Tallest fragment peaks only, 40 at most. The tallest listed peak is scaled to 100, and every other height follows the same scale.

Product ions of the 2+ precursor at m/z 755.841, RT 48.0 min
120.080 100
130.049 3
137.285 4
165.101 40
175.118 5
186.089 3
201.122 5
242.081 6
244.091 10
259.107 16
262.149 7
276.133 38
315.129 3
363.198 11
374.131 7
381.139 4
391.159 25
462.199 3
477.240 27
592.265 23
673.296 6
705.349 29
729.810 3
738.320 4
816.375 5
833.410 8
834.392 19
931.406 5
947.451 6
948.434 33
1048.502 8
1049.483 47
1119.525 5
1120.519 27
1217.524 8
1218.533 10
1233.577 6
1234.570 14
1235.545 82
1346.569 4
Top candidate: FQN(+0.98)ATNQ(+0.98)LDNTSR
How sure: low, 55%
Could also be: FQN(+0.98)ATN(+0.98)QLDNTSR (low, 45%)
Same sequence; the site is what is uncertain.
Protein's organism: Blautia producta
Precursor neutral mass: 1509.667 Da
Assigned peaks, assuming the first: 120.080 imm F, 175.118 y1, 244.091 internal QN(+0.98), 259.107 b2-17, 262.149 y2, 276.133 b2, 315.129 internal QN(+0.98)A, 363.198 y3, 374.131 b3-17, 391.159 b3, 462.199 b4, 477.240 y4, 592.265 y5, 673.296 y12-18(2+), 705.349 y6, 816.375 y7-18, 834.392 y7, 931.406 y8-17, 948.434 y8, 1049.483 y9, 1120.519 y10, 1217.524 y11-18, 1218.533 y11-18 13C, 1235.545 y11, 1346.569 y12-17

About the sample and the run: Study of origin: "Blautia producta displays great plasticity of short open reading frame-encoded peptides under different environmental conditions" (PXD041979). The sample was taken from Blautia producta ATCC 27340 = DSM 2950. These conditions combined YCFA or BHI medium, different pH values and supplements (yeast extract, short-chain fatty acids or LPS). Full proteomes and low-molecular-weight fractions (after acidic or basic depletion of large proteins) were analysed by bottom-up proteomics, and two conditions were also analysed by top-down proteomics. Cells were lysed by freeze-thaw in guanidine buffer. Large proteins were depleted by ACN precipitation with NaCl/TFA (acidic) or TEAB (basic). Samples were trypsin-digested for bottom-up C18 nanoLC-MS/MS (Q Exactive Plus, DDA HCD) or run intact by top-down C4 LC-FAIMS-MS/MS (Orbitrap Fusion Lumos). Sample conditions: strain: DSM 2950; genome: CP039126; material: cells; time: exponential phase; medium: YCFA; extract: low-molecular-weight fraction, basic depletion (ACN/TEAB). The proteins underwent trypsin digestion. Precursor fragmentation: HCD.